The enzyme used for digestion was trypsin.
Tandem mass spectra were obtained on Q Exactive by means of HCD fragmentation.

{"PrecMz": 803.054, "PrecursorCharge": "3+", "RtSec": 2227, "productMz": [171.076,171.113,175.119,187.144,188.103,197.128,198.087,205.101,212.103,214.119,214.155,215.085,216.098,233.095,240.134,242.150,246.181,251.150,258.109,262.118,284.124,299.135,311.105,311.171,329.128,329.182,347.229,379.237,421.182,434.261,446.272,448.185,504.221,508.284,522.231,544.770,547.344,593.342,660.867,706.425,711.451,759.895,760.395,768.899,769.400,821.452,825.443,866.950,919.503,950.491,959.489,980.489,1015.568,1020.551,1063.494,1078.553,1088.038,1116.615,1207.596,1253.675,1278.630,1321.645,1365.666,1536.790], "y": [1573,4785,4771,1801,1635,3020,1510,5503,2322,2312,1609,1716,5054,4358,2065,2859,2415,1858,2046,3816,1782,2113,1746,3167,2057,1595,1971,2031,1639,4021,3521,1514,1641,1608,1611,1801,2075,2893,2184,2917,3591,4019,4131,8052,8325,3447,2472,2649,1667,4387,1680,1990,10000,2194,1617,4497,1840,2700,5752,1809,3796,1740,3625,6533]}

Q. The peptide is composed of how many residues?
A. Residue count: 21.

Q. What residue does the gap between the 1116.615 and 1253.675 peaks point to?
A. A gap of 137.060 fits histidine (H), residue mass 137.059.

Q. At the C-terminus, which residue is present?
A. The residue is lysine (K).

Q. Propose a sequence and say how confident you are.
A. MTNTYM[+15.9949]LPGEHTPEEIISTVK
Certainty: 99%

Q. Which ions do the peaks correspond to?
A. 1015.568 = y9, 769.400 = y14++ isotope, 768.899 = y14++, 1536.790 = y14, 205.101 = a2, 233.095 = b2, 760.395 = y14-H2O++ isotope, 434.261 = y4, 759.895 = y14-H2O++, 1116.615 = y10, 825.443 = y15++, 246.181 = y2, 547.344 = y5, 329.128 = b3-H2O, 980.489 = y17++, 347.229 = y3, 1088.038 = y19++, 1253.675 = y11, 284.124 = internal-PGE, 215.085 = b2-H2O, 421.182 = internal-PGEH, 522.231 = internal-PGEHT, 508.284 = y9++, 448.185 = b4

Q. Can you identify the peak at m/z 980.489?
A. m/z: 980.489 | Ion: y17++ | Description: the last 17 residues (YMLPGEHTPEEIISTVK), charge 2+